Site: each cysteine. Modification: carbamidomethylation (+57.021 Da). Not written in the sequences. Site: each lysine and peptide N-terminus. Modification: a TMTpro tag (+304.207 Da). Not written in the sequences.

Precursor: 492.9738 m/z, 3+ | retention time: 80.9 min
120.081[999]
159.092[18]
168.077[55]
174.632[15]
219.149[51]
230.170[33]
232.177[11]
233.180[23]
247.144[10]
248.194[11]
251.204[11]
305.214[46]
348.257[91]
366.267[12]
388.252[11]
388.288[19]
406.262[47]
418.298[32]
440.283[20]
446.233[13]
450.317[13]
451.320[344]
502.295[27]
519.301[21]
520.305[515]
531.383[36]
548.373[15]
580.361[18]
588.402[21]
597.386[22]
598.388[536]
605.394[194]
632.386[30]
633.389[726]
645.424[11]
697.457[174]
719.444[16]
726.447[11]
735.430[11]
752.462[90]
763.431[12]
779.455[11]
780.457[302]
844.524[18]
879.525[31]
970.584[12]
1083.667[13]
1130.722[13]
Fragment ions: immonium F 120.081, int FV-CO 219.149, int FV 247.144, intact tag 305.214, b1 406.262, y1 451.320, b2-H2O 502.295, b2 520.305, y2 598.388, a3 605.394, b3 633.389, y3 697.457, a4 752.462, b4-NH3 763.431, b4 780.457, y4 844.524, b5 879.525
Proposed peptide: TNLFVFK
Confidence: 80%
Runners-up: TNIFVFK (prob. 20%)
Leucine and isoleucine cannot be told apart here.
Precursor neutral mass: 1475.900 Da

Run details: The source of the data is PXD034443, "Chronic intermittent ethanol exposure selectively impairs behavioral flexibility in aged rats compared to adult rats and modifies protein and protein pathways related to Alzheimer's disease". The sample was prepared from Rattus norvegicus. Sample conditions: material: hippocampus; time: aged (70 weeks old at start); tmt mix: ethanol gavage and water gavage rats; fraction: 1. Digestion protease: trypsin. MS used: Q Exactive HF.